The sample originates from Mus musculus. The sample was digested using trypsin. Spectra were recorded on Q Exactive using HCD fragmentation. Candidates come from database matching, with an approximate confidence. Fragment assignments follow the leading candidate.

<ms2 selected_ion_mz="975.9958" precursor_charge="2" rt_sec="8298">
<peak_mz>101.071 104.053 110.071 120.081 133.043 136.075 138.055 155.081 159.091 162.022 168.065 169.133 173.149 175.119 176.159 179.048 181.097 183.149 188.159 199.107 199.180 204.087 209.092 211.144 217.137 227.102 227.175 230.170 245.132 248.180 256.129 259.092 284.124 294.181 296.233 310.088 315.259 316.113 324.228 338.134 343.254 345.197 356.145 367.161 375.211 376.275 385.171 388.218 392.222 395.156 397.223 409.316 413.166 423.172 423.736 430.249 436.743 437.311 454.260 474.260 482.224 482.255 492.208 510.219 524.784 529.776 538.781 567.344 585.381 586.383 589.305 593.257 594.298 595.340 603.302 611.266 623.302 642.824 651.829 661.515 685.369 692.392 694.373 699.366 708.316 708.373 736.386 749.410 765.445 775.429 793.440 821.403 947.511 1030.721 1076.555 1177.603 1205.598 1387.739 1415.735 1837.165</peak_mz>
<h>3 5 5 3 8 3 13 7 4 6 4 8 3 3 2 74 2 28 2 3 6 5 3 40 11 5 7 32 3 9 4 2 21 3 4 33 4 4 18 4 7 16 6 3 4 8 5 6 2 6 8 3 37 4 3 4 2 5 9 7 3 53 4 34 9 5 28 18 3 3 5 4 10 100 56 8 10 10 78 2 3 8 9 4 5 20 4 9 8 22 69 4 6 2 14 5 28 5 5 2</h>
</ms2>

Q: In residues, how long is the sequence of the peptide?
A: A total of 15 residues.

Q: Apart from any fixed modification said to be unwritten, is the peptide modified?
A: Yes, the peptide is modified: a TMT 6/10/11-plex tag on the N-terminus and carbamidomethylation on C15.

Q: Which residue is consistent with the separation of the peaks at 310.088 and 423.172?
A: The match is leucine or isoleucine (L/I): gap 113.084, residue mass 113.084.

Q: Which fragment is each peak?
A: {"y1 +C[Carbamidomethyl]": 179.048, "y2 +M": 310.088, "y3 +L": 423.172, "b1 +[TMT6plex]-D": 345.197, "b2 +H": 482.255, "b3 +L": 595.340, "b4 +P": 692.392, "b5 +T": 793.440, "b7 +PG": 947.511, "b7^2": 474.260, "b8 +E": 1076.555, "b8^2": 538.781, "b9 +E": 1205.598, "b9^2": 603.302, "b10^2 +P": 651.829, "b11 +L": 1415.735, "b11^2": 708.373, "b5-H2O": 775.429, "b8-H2O^2": 529.776, "b9-H2O^2": 594.298, "b10-H2O^2": 642.824, "b11-H2O^2": 699.366, "a2": 454.260, "a3": 567.344, "a5": 765.445, "a9": 1177.603, "a11": 1387.739, "PG internal": 155.081, "PT-H2O internal": 181.097, "LP-CO internal": 183.149, "PT internal": 199.107, "LI-CO internal": 199.180, "EP-H2O internal": 209.092, "LP internal": 211.144, "LM-CO internal": 217.137, "EP internal": 227.102, "LI internal": 227.175, "LM internal": 245.132, "TPG internal": 256.129, "EE internal": 259.092, "PGE internal": 284.124, "GEE internal": 316.113, "PLI internal": 324.228, "EEP-H2O internal": 338.134, "EEP internal": 356.145, "TPGE internal": 385.171, "PGEE internal": 413.166, "PLIL internal": 437.311, "PTPGE internal": 482.224, "PGEEP internal": 510.219, "PTPGEE internal": 611.266, "PGEEPL internal": 623.302, "M immonium": 104.053, "H immonium": 110.071, "C(cam) immonium": 133.043, "cleaved tag": 230.170}

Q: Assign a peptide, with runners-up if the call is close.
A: [TMT6plex]-DHLPTPGEEPLILMC[Carbamidomethyl], probability 99%

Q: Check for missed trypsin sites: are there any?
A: No missed cleavages.

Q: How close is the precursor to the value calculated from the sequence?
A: Theoretical m/z 975.9970; mass error -1.2 ppm.